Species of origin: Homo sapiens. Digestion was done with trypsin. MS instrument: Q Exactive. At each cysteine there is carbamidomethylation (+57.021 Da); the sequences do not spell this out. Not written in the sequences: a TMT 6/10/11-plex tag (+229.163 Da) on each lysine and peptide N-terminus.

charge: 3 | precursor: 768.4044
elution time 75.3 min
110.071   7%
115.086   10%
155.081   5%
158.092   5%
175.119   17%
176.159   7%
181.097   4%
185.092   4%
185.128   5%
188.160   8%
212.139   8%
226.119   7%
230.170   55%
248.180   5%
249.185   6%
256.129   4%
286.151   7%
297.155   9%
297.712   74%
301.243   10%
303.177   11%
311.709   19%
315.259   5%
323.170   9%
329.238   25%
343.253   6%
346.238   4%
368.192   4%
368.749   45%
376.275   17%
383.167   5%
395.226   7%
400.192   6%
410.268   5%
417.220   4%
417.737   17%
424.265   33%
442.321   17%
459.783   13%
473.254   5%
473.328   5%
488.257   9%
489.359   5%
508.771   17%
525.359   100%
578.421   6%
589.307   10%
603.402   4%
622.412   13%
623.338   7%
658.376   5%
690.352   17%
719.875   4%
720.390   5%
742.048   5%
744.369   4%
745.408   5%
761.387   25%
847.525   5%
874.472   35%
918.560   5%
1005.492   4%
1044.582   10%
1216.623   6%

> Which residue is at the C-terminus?
Arginine, i.e. R.

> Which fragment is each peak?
[(158.092, "y1-17"), (175.119, "y1"), (185.128, "int. LA"), (226.119, "int. PQ"), (230.170, "cleaved tag"), (286.151, "y2-17"), (297.155, "int. PQA"), (301.243, "a1"), (303.177, "y2"), (323.170, "int. PPQ"), (329.238, "b1"), (368.192, "int. PQAA"), (400.192, "y3-17"), (417.220, "y3"), (442.321, "b2"), (488.257, "y4"), (525.359, "b3-98"), (589.307, "y5"), (622.412, "b4-98"), (623.338, "b3"), (690.352, "y6"), (720.390, "b4"), (744.369, "y7-17"), (761.387, "y7"), (847.525, "b6-98"), (874.472, "y8"), (918.560, "b7-98"), (1044.582, "y10"), (1216.623, "y12")]

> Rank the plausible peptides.
VLT[+79.9663]PPQAAGDGILATTANQR (confidence 0.99)

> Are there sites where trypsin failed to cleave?
There are none.